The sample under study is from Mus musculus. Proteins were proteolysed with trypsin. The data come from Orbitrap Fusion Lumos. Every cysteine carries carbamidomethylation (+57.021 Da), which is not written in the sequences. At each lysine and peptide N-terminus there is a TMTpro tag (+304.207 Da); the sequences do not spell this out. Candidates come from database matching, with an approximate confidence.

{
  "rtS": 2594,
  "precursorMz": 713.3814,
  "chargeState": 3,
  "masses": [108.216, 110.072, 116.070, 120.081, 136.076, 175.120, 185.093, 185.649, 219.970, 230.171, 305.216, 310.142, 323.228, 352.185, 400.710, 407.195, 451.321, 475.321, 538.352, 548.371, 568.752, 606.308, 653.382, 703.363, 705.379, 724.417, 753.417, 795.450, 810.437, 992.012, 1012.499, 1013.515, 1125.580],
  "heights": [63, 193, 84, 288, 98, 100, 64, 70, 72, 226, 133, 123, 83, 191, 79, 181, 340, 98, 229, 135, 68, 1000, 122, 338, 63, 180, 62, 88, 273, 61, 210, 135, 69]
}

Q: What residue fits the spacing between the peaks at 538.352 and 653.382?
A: For a gap of 115.030, the match is aspartate (D), with residue mass 115.027.

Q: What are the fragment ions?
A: y1 +K 451.321; y2 +S 538.352; y3 +D 653.382; y4 +A 724.417; y5 +A 795.450; b3 +GED 606.308; b4 +P 703.363; b7 +PPD 1012.499; b8 +I 1125.580; internal DPP 310.142; internal DPPP 407.195; F immonium 120.081; intact tag 305.216

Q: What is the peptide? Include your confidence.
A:
1) GEDPPPDIFAAADSK	0.99

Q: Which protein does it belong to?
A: AT-rich interactive domain-containing protein 1A (Arid1a, A2BH40), residues 1111 to 1125.

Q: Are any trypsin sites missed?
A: None were missed.

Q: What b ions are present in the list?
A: b3, b4, b7 and b8.